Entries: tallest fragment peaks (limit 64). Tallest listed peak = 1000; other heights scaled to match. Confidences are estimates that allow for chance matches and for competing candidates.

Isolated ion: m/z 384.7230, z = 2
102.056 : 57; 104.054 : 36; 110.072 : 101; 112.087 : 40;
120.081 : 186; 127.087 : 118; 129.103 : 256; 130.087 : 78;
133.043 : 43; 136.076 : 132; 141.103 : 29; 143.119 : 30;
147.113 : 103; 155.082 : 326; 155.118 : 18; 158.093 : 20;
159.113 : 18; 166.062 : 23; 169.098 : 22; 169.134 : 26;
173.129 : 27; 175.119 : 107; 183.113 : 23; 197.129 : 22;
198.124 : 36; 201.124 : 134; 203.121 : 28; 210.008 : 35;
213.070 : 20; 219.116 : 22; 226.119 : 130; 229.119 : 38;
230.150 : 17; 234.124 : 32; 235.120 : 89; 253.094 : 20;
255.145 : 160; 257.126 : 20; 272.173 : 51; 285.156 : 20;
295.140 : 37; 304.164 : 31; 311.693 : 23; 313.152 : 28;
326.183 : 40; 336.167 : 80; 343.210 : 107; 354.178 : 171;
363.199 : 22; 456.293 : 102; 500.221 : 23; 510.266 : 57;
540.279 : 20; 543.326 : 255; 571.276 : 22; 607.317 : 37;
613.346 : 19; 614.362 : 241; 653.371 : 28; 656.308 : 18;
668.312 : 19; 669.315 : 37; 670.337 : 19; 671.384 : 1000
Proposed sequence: PGASLAPR
Match probability: 0.99
Chemical formula: C33H57N11O10
Bond coverage: 7 of 7
Source protein: Uncharacterized protein LOC116301037 (LOC116301037, A0A6P8IGJ0)
Order taken from the database: none
Annotation: immonium R-NH3 = 112.087, a2+ = 127.087, int(AP-CO) = 141.103, b2+ = 155.082, y1-NH3+ = 158.093, int(AP) = 169.098, int(SL-CO) = 173.129, y1+ = 175.119, int(SL-H2O) = 183.113, a3+ = 198.124, int(SL) = 201.124, b3+ = 226.119, y2-NH3+ = 255.145, y2+ = 272.173, a4+ = 285.156, b4-H2O+ = 295.140, b4+ = 313.152, y3-NH3+ = 326.183, y3+ = 343.210, y4+ = 456.293, y5+ = 543.326, y6+ = 614.362, y7-H2O+ = 653.371, y7+ = 671.384

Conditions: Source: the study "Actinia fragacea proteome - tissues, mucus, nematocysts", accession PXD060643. The sample was sourced from Actinia fragacea. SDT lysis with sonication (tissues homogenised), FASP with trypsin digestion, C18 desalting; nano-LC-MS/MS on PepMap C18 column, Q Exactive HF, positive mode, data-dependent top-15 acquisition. Recorded for this sample: extract: SDT buffer protein extract, trypsin digest. Digested with trypsin. Recorded with HCD fragmentation (instrument: Q Exactive HF).